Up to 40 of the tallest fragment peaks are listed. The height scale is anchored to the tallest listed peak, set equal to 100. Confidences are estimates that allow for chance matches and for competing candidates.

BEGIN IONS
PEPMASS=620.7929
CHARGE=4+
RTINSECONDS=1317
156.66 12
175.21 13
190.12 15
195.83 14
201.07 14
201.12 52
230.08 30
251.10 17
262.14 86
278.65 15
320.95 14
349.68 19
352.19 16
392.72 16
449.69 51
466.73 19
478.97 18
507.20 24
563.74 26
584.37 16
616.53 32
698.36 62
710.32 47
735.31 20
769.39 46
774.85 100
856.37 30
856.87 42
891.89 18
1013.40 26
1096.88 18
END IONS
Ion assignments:
698.36  y6
349.68  y6^2
769.39  y7
466.73  y8^2
230.08  b2
710.32  b12^2
774.85  b13^2
856.37  b14^2
891.89  b15^2
616.53  parent-17^4
856.87  b14^2 13C
Best candidate: NDVDKFTRAEQDEYAAQSHQK [0.90]
Intensity explained: 48%; Bond coverage: 5 of 20; Taxon: Mycolicibacterium smegmatis; Order not fixed by the main ion series: N1-D2, V3-D12, A16-K21

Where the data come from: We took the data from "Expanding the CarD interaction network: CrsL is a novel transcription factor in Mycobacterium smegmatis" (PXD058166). The sample derives from Mycolicibacterium smegmatis. The sample: material: cells; genotype: CarD-FLAG; treatment: anhydrotetracycline induction; dose: 1 ng/mL anhydrotetracycline; time: stationary phase (24 h); medium: Middlebrook 7H9 with 0.2% glycerol and 0.05% Tween 80; extract: anti-FLAG immunoprecipitation eluate. The proteins underwent trypsin digestion. Fragment spectra were generated by HCD and measured on Orbitrap Fusion Lumos.